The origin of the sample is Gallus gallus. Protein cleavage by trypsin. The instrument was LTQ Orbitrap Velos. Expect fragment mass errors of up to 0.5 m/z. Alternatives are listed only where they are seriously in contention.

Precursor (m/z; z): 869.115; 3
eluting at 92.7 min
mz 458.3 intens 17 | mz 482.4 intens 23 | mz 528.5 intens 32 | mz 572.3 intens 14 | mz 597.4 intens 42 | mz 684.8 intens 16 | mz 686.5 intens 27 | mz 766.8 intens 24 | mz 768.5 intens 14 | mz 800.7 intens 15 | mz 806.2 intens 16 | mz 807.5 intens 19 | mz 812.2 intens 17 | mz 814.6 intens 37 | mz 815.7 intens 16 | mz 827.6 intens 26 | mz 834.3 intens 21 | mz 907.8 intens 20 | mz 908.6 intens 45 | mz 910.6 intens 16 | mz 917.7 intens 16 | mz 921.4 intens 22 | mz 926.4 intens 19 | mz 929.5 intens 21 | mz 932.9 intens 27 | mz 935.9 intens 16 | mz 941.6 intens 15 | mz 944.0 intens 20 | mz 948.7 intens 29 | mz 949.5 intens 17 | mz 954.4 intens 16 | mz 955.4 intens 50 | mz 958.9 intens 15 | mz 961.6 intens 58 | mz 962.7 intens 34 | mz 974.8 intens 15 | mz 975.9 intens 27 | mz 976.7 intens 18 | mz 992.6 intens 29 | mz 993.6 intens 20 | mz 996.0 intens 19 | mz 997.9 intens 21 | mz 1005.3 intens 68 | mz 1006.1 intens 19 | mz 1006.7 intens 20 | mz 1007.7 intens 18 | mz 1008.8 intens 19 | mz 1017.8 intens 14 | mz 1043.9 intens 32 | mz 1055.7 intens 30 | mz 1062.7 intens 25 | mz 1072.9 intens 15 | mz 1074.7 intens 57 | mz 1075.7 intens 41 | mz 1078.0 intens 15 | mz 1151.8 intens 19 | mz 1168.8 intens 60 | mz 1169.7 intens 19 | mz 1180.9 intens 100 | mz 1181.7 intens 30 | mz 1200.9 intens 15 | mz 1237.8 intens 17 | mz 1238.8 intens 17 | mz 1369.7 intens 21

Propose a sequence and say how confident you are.
IRPDDPVDFLAEYLFKNNPDVK 99%

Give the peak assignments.
y4: 458.3
y5 +N: 572.3
y6 +N: 686.5
y7 +K: 814.6
y8 +F: 961.6
y9 +L: 1074.7
y10 +Y: 1237.8
y17++: 1005.3
y18++ +D: 1062.7
b4: 482.4
b5 +D: 597.4
b8 +PVD: 908.6
b9 +F: 1055.7
b9++: 528.5
b17++: 1017.8
b20++ +NPD: 1180.9
b17-H2O++: 1008.8
y20++ or b10: 1168.8
y7 M+1: 815.7
y8 M+1: 962.7
y9 M+1: 1075.7

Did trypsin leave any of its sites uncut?
It contains 1, located after K16.

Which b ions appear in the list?
b4, b5, b8, b9, b17 and b20.

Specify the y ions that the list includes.
y4, y5, y6, y7, y8, y9, y10, y17 and y18.